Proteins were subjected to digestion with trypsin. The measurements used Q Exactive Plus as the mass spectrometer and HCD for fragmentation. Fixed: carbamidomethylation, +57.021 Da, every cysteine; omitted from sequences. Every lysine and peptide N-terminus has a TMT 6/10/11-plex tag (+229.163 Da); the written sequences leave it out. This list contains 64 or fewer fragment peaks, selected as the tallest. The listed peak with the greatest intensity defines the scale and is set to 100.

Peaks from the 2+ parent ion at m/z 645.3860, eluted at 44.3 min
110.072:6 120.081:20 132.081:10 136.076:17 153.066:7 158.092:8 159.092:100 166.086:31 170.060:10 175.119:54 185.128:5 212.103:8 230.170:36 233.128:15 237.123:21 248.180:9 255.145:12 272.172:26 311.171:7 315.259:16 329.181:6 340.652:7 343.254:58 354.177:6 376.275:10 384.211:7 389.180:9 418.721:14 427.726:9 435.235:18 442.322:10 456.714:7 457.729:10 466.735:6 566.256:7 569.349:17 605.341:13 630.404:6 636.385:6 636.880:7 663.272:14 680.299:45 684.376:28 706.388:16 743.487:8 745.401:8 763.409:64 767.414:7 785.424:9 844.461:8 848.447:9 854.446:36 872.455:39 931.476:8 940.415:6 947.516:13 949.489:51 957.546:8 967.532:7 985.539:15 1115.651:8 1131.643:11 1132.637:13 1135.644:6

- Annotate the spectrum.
  y1 +R 175.119, y8 848.447, y9 +V 947.516, b1 +L 343.254, b2 +V 442.322, b4 +TS 630.404, b5 +L 743.487, b9 1115.651, y1-NH3 158.092, a1 315.259, precursor-H2O^2 636.385, whole tag 230.170

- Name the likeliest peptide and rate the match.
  {"LVTSLLSGDR": "99%"}

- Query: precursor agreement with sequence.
  Theory gives m/z 645.3850; the error is then +1.6 ppm.

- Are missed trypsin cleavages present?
  Count: 0.